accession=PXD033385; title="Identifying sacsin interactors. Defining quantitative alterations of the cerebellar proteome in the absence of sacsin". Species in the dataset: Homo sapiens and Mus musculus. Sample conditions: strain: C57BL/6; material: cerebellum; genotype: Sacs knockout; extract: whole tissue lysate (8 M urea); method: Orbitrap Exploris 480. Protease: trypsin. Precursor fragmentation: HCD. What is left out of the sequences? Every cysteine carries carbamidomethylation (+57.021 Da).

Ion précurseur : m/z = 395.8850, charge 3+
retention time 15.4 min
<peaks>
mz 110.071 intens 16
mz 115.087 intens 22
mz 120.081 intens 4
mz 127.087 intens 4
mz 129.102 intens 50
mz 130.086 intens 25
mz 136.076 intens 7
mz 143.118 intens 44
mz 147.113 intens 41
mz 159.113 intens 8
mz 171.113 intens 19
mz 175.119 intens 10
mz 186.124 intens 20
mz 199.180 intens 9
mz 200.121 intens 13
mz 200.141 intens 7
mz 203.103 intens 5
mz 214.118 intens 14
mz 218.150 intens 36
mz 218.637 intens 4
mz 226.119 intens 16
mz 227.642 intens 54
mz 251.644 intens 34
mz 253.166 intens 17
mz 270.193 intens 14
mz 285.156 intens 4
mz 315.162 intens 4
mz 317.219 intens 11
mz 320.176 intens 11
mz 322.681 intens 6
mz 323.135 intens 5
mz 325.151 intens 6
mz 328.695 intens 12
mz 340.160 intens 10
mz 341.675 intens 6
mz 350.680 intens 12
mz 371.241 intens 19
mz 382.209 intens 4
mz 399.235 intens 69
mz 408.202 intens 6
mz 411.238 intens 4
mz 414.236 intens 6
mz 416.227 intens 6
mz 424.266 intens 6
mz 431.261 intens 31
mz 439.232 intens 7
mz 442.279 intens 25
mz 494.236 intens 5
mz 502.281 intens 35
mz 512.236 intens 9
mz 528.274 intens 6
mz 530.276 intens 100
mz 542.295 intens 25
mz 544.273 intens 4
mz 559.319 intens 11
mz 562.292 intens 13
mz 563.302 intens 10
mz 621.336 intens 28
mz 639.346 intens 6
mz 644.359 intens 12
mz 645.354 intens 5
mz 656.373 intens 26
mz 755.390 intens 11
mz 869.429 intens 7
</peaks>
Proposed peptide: IREMPQNVAK, probability 0.99
Chemical formula: C50H88N16O15S
Calculated mass: 1184.6336 Da
Mass error: -0.3 ppm
Share of listed intensity explained: 68%
Backbone bonds with an ion: 8 of 9
Residues the ladder does not order: I1-R2
Identified fragments: 127.087 b2-NH3++, 129.102 y1-H2O, 130.086 y1-NH3, 143.118 int(VA-CO), 147.113 y1, 159.113 y3++, 171.113 int(VA), 186.124 int(NV-CO), 200.121 b3++, 200.141 y2-H2O, 214.118 int(NV), 218.150 y2, 226.119 int(PQ), 253.166 b2-NH3, 270.193 b2, 285.156 int(NVA), 317.219 y3, 320.176 y6-NH3++, 340.160 int(PQN), 371.241 a3, 382.209 b3-NH3, 399.235 b3, 414.236 y4-NH3, 431.261 y4, 439.232 int(PQNV), 502.281 a4, 528.274 y9-NH3++, 530.276 b4, 542.295 y5-NH3, 559.319 y5, 639.346 y6-NH3, 656.373 y6, 755.390 b6, 869.429 b7